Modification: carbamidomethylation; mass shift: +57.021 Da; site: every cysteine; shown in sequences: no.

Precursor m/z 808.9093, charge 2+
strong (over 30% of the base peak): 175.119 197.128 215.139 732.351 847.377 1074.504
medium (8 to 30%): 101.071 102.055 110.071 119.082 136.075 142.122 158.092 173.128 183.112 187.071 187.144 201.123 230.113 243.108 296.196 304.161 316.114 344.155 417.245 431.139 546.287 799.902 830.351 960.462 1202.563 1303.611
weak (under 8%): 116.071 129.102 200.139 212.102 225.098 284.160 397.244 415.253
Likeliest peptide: ITVTQNIN[Deamidated]GEEIER - 99%
Modifications: deamidation on N8 | Elemental formula: C67H113N19O27 | Theoretical neutral mass: 1615.8053 Da | Error: -0.8 ppm | Intensity explained: 88% | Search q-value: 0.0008 | Precursor neutral mass: 1615.804 Da | Residues the ladder does not order: I1-T2, G9-E10
Fragment matches: imm. Q 101.071; imm. E 102.055; y1-NH3 158.092; internal TV-CO 173.128; y1 175.119; internal TV-H2O 183.112; internal GE 187.071; a2 187.144; b2-H2O 197.128; internal TV 201.123; internal TQ-H2O 212.102; b2 215.139; internal TQ 230.113; internal QN 243.108; b3-H2O 296.196; y2 304.161; internal GEE 316.114; internal TQN 344.155; b4-H2O 397.244; b4 415.253; y3 417.245; internal N[Deamidated]GEE 431.139; y4 546.287; y6 732.351; precursor-H2O++ 799.902; y7-NH3 830.351; y7 847.377; y8 960.462; y9 1074.504; y10 1202.563; y11 1303.611

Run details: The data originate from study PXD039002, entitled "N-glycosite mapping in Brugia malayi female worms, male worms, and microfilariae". In terms of species, the sample is from Brugia malayi. The sample was digested using trypsin. Fragmentation was carried out by HCD, with Q Exactive as the instrument.